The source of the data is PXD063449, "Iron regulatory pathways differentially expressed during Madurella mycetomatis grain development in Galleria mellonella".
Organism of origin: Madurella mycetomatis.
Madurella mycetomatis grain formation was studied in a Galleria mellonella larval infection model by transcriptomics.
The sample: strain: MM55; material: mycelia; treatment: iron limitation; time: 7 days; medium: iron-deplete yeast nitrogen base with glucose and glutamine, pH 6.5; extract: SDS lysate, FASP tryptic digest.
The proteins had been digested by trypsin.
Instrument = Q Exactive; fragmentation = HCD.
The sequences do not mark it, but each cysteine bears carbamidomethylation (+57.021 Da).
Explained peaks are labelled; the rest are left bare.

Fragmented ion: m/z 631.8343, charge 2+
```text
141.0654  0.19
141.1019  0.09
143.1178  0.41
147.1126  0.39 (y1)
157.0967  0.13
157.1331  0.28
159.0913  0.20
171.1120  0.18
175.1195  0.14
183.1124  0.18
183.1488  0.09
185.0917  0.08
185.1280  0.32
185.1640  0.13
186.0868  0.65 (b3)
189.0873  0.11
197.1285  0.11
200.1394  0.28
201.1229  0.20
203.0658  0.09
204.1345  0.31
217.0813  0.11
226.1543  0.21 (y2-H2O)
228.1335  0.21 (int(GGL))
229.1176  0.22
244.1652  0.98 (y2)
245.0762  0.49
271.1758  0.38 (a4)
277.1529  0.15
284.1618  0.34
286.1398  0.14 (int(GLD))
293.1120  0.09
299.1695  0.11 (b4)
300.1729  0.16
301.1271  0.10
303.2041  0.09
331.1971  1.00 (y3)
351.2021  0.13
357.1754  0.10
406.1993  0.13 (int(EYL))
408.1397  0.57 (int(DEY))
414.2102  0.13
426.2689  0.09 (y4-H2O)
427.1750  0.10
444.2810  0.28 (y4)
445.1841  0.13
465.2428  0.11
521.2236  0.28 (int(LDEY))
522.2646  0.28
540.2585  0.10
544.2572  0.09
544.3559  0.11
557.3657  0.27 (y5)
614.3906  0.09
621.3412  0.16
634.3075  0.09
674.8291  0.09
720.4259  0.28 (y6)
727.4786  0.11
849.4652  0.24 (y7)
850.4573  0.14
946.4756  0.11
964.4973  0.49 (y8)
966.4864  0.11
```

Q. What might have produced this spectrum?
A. AGGLDEYLLSPK (almost certain, 99%)

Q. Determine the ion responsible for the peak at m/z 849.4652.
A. m/z 849.4652 is y7: the last 7 residues (EYLLSPK), charge 1+.

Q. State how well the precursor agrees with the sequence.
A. From the calculated m/z, 631.8350, an error of -1.1 ppm follows.

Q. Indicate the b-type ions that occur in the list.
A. b3 and b4.